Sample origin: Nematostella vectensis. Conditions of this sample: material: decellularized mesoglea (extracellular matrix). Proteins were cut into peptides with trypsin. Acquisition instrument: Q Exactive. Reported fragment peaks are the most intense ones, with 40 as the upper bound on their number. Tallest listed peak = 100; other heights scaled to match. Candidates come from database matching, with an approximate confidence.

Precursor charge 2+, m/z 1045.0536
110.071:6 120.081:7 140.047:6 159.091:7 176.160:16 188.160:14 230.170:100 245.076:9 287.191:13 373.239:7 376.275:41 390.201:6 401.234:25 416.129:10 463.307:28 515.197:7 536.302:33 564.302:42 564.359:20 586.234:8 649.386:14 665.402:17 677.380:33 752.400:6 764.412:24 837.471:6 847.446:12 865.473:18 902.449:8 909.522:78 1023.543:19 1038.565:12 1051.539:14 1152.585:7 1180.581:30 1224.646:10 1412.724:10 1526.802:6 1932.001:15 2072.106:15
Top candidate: [TMT6plex]-GNYLSTWEPFTTSK[TMT6plex], 99%
Formula: C91[13C]8H147N19[15N]2O28
Monoisotopic mass: 2088.0934 Da
Mass error: -0.3 ppm
Backbone bonds with an ion: 12 of 13
Precursor neutral mass: 2088.093 Da
Order not shown by the fragments: P9-F10
Fragment assignments: 376.28 y1+, 463.31 y2+, 564.36 y3+, 665.40 y4+, 909.52 y6+, 1038.57 y7+, 1224.65 y8+, 1412.72 y10+, 287.19 b1+, 401.23 b2+, 564.30 b3+, 677.38 b4+, 764.41 b5+, 1051.54 b7+, 1180.58 b8+, 847.45 b6-H2O+, 373.24 a2+, 536.30 a3+, 649.39 a4+, 1023.54 a7+, 1152.59 a8+, 120.08 immonium F, 159.09 immonium W, 230.17 cleaved tag